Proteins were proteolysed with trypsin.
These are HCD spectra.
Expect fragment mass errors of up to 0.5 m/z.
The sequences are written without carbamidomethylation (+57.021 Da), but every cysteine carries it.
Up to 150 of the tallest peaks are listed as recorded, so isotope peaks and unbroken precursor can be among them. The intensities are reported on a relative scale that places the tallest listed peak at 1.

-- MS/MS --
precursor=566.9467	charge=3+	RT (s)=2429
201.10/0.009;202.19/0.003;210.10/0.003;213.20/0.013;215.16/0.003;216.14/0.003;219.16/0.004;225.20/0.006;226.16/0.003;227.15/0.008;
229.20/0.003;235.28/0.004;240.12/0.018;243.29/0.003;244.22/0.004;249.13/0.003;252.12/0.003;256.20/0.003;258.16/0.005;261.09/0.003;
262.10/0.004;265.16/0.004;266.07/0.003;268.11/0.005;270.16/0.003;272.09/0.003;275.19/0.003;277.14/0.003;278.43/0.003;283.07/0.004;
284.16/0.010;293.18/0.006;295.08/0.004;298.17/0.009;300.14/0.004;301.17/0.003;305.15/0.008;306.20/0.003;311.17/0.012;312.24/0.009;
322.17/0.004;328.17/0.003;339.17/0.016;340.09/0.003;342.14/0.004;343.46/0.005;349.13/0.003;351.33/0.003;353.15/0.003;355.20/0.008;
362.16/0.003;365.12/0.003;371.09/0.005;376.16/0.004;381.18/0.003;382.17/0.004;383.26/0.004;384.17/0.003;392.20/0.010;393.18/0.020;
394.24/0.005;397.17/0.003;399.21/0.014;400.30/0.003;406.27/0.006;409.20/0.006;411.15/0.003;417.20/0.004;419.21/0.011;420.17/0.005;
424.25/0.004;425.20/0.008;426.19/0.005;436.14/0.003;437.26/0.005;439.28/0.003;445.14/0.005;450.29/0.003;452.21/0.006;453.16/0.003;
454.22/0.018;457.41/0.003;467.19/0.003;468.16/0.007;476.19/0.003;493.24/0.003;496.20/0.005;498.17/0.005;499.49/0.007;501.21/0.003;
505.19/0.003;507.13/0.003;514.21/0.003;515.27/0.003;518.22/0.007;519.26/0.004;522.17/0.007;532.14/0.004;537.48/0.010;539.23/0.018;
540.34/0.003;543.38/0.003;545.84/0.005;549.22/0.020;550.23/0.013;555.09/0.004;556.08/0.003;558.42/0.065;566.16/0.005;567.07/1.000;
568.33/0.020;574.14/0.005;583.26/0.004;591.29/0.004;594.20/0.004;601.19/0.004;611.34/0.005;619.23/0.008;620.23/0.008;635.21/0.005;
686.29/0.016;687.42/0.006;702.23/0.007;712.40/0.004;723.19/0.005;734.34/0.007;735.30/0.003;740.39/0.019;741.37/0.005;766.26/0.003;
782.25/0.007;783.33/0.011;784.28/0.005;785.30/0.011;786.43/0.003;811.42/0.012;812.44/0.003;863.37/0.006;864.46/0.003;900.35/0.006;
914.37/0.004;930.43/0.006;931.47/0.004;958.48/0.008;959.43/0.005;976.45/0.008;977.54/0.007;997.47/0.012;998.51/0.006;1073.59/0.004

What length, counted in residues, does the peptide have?
It contains 14 residues.

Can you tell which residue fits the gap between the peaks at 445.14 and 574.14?
For a gap of 129.00, the match is glutamate (E), with residue mass 129.04.

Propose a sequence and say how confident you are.
PEAFEQPDVFNIHR (prob. 0.99)

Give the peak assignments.
213.20 = y3++, 227.15 = b2, 298.17 = b3, 393.18 = y6++, 425.20 = y3, 445.14 = b4, 468.16 = y11+++, 499.49 = y8++, 539.23 = y4, 540.34 = y4 isotope, 574.14 = b5, 686.29 = y5, 687.42 = y5 isotope, 702.23 = b6, 785.30 = y6, 786.43 = y6 isotope, 900.35 = y7, 914.37 = b8, 997.47 = y8, 998.51 = y8 isotope

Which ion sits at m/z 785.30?
The signal at m/z 785.30 corresponds to y6, namely the last 6 residues (VFNIHR), charge 1+.

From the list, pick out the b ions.
b2, b3, b4, b5, b6 and b8.

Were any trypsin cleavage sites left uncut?
Missed cleavages: none.

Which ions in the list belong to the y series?
y3, y4, y5, y6, y7, y8 and y11.